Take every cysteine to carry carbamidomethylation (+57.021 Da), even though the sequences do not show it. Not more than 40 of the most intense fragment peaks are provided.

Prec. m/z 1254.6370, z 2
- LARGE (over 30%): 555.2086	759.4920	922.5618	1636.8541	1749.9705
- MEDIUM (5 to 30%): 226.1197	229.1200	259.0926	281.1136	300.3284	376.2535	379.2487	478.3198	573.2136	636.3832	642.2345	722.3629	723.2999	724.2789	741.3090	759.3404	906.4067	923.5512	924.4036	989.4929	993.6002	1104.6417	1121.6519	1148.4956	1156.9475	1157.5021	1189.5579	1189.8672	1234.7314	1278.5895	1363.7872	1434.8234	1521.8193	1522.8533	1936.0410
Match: EEENASVIDSAELQAYPALVVEK(+4.03)
Confidence in the match: very strong
Could also be: none found
Formula: C109H170[2H]4N26O41 | Precursor error: +0.5 ppm | Intensity explained: 72% | Cleavages seen: 14 of 22 | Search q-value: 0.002 | Protein: DNA-dependent protein kinase catalytic subunit (PRKDC, P78527) | Position in protein: 3427-3449 | Taxon: Homo sapiens | Residues whose order the peaks leave open: E3-A5, S6-V7, P17-L19, V21-K23
Interpreted peaks: 379.25 y3, 478.32 y4, 759.49 y7, 922.56 y8, 993.60 y9, 1121.65 y10, 1234.73 y11, 1363.79 y12, 1434.82 y13, 1521.82 y14, 1636.85 y15, 1749.97 y16, 1936.04 y18, 259.09 b2, 573.21 b5, 1104.64 y10-NH3, 555.21 b5-H2O, 642.23 b6-H2O, 741.31 b7-H2O, 229.12 internal ID

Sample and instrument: The sample was taken from Homo sapiens. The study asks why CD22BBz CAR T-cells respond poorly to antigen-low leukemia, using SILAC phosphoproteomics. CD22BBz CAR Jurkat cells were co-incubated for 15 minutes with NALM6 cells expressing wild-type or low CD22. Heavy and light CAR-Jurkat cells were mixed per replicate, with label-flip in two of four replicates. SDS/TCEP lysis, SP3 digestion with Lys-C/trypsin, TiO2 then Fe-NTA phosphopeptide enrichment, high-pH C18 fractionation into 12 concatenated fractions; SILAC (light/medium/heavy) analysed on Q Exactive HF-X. Digest: trypsin. Instrument of acquisition: Q Exactive HF-X. Fragments with a clear isotope pattern were recalculated as singly charged ions.